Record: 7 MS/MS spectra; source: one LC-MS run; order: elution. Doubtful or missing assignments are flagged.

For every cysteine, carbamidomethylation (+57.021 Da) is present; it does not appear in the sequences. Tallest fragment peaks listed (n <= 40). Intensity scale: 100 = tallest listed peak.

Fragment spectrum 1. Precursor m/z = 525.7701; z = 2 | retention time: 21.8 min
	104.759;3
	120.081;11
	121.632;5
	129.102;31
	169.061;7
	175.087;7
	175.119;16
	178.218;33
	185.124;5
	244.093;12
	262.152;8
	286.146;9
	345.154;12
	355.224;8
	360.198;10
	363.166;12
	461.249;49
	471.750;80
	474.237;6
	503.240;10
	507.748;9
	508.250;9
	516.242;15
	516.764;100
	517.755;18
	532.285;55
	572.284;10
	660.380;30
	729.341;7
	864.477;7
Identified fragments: 120.081 is imm F, 169.061 is b2-H2O, 175.119 is y1, 244.093 is b3, 286.146 is y2-NH3, 360.198 is y3, 461.249 is y4, 516.764 is precursor-H2O 2+, 532.285 is y5, 572.284 is b6-H2O, 660.380 is y6, 864.477 is y8
Interpretation: EGGFKATGQR
Estimated probability: 0.99
Modified residues: none
Precursor mass error: +0.2 ppm
Explained intensity: 53%
Bonds covered: 7 of 9
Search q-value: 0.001
Taxon: Macaca mulatta
Order not shown by the fragments: E1-G2, G8-Q9

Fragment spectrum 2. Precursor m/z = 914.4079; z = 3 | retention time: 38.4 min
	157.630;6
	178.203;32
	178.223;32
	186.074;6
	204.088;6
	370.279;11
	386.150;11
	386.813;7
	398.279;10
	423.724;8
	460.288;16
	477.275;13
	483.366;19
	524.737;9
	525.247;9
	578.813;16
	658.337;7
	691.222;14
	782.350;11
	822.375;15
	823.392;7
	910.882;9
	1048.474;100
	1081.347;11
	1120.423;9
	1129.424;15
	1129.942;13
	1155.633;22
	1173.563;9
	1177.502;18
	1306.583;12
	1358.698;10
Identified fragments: 370.279 is b3, 460.288 is y4, 483.366 is b4, 524.737 is y9 2+, 782.350 is b13 2+, 822.375 is y7, 1048.474 is y9, 1120.423 is y19-H2O 2+, 1129.424 is y19 2+, 1173.563 is b10, 1177.502 is y10
Interpretation: IKKIPGTCCDTCEEPECSDITAR isolated at M+1
Estimated probability: 0.90
Modified residues: only the fixed ones
Explained intensity: 47%
Bonds covered: 7 of 22
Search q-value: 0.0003
Taxon: Macaca mulatta
Order not shown by the fragments: I1-K3, P5-D10, T11-E13, P15-E16, C17-D19, I20-R23

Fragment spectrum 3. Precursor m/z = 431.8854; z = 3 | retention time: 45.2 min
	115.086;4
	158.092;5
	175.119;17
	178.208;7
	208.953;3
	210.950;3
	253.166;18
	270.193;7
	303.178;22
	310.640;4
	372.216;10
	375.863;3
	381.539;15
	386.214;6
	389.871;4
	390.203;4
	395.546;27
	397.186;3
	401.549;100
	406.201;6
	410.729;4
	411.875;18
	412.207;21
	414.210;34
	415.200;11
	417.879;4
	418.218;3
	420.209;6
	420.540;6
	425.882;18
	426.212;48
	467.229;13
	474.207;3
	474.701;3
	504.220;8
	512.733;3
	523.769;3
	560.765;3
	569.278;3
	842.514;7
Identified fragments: none made
Interpretation: no peptide assigned

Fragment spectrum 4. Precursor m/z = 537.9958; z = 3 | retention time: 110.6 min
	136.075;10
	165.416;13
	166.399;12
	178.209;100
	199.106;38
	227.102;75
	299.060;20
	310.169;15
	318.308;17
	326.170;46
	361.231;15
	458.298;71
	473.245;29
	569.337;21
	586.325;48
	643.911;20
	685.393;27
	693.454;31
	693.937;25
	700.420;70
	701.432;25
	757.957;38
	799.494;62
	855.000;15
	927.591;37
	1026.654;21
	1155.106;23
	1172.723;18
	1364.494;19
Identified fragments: 199.106 is a2, 227.102 is b2, 326.170 is b3, 458.298 is y4, 473.245 is b4, 569.337 is y5-H2O, 586.325 is b5, 643.911 is y11 2+, 685.393 is b6, 693.454 is y12 2+, 700.420 is y6, 757.957 is y13 2+, 799.494 is y7, 927.591 is y8, 1026.654 is y9
Interpretation: PEVFLVKVLEPTLK
Estimated probability: 0.99
Modified residues: none
Precursor mass error: +0.5 ppm
Explained intensity: 66%
Bonds covered: 9 of 13
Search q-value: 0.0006
Taxon: Macaca mulatta
Order not shown by the fragments: L9-E10, P11-K14

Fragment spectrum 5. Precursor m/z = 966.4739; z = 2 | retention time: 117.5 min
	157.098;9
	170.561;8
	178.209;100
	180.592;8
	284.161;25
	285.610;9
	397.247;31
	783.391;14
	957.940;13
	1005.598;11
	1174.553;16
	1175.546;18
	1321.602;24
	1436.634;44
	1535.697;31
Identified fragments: 157.098 is a2, 284.161 is b3, 397.247 is b4, 783.391 is y6, 1174.553 is y9, 1175.546 is y9 isotope, 1321.602 is y10, 1436.634 is y11, 1535.697 is y12
Interpretation: SPVLVDFFEDTESYRK
Estimated probability: 0.90
Modified residues: none
Precursor mass error: +1.0 ppm
Explained intensity: 59%
Bonds covered: 6 of 15
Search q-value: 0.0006
Taxon: Macaca mulatta
Order not shown by the fragments: S1-V3, F8-D10, T11-K16

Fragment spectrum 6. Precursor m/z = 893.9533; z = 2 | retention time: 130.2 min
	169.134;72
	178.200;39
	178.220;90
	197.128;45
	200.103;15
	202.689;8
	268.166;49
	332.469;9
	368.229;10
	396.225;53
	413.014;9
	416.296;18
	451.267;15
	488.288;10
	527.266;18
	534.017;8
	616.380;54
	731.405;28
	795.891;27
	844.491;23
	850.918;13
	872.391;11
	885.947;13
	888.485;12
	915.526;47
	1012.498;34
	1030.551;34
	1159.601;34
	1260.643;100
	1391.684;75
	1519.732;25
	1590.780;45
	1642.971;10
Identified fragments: 169.134 is a2, 197.128 is b2, 200.103 is internal AQ, 268.166 is b3, 368.229 is a4, 396.225 is b4, 416.296 is y3, 527.266 is b5, 616.380 is y5, 731.405 is y6, 795.891 is y14 2+, 844.491 is y7, 872.391 is b8, 915.526 is y8, 1030.551 is y9, 1159.601 is y10, 1260.643 is y11, 1391.684 is y12, 1519.732 is y13, 1590.780 is y14
Interpretation: PVAQMTEDAIDAERLK
Estimated probability: 0.99
Modified residues: none
Precursor mass error: -0.6 ppm
Explained intensity: 74%
Bonds covered: 11 of 15
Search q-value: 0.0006
Order not shown by the fragments: P1-V2, A12-E13, R14-K16

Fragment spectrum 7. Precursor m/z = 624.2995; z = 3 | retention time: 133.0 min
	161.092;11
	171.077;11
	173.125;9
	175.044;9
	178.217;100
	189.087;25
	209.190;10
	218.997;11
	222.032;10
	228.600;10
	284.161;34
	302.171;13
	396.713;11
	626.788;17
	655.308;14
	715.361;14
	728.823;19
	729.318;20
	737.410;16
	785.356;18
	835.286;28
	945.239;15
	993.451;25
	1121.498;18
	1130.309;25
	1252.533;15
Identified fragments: 161.092 is a2, 171.077 is b2-H2O, 189.087 is b2, 284.161 is b3-H2O, 302.171 is b3, 626.788 is y10 2+, 715.361 is y6, 728.823 is y12 2+, 785.356 is y13 2+, 993.451 is y8, 1121.498 is y9, 1252.533 is y10
Interpretation: TSLLGFMQDYMQHATK
Estimated probability: 0.90
Modified residues: none
Precursor mass error: +0.7 ppm
Explained intensity: 43%
Bonds covered: 7 of 15
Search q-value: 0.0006
Order not shown by the fragments: T1-S2, G5-F6, D9-Y10, M11-K16

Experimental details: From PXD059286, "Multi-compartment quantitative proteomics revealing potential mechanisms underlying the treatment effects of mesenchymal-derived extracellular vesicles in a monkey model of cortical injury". Biological source: Macaca mulatta. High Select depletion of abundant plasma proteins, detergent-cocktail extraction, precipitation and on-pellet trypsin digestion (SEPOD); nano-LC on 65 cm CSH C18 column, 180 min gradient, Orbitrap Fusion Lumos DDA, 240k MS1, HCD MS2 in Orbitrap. Experimental condition: material: depleted plasma; health: cortical injury of primary motor cortex; time: 14 days after injury (before second infusion). Digestion enzyme: trypsin. The instrument was Orbitrap Fusion Lumos, and the fragmentation method was HCD.